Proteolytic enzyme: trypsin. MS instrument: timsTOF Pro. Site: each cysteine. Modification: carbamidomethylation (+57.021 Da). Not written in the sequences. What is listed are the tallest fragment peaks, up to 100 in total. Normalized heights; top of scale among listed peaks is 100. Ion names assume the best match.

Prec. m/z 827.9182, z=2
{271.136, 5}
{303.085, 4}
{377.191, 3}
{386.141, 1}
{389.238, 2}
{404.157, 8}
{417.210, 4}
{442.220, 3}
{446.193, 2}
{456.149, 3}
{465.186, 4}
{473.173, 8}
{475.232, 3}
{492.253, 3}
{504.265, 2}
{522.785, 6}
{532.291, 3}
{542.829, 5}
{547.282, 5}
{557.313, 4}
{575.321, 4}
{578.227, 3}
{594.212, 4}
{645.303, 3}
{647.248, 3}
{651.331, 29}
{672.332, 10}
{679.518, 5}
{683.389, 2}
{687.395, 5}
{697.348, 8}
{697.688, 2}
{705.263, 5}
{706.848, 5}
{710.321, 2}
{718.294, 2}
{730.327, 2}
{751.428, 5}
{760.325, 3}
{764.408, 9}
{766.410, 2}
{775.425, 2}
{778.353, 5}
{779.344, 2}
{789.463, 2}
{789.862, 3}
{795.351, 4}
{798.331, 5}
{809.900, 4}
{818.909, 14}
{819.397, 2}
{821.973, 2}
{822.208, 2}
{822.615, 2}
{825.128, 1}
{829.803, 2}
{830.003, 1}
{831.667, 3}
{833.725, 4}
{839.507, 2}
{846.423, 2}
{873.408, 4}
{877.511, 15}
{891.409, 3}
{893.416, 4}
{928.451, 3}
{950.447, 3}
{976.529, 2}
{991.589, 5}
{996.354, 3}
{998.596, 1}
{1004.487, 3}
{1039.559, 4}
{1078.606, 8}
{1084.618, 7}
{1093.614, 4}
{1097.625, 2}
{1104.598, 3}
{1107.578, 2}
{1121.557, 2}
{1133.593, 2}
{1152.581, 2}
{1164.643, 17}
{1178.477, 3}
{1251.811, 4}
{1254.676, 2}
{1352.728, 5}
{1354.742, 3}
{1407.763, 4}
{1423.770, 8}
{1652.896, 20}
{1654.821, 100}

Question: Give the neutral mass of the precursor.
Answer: 1653.822 Da, where the mass equals 2 times (m/z − 1.00728).

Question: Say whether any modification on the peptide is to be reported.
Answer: Modifications to report: none.

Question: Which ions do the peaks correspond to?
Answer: y3+ (389.238) | b4+ (404.157) | b5-H2O+ (473.173) | y4+ (504.265) | b6+ (578.227) | b7-H2O+ (647.248) | y5+ (651.331) | b8-H2O+ (760.325) | y6+ (764.408) | b8+ (778.353) | precursor-H2O++ (818.909) | precursor-NH3++ (819.397) | b9-H2O+ (873.408) | y7+ (877.511) | b9+ (891.409) | y10+ (1164.643) | y12+ (1352.728) | y13+ (1423.770) | precursor+ (1654.821)

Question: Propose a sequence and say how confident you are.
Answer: CAATSSSIIIFDLEK
Estimated confidence: very high

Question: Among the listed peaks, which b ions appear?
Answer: b4, b6, b8 and b9.

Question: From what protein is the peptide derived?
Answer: Guanine nucleotide-binding protein subunit beta-like protein (PDIGIT_LOCUS3301, A0A9W4U5K9), residues 249 to 263.

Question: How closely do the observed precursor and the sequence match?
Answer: -3.9 ppm, based on a calculated m/z of 827.9215.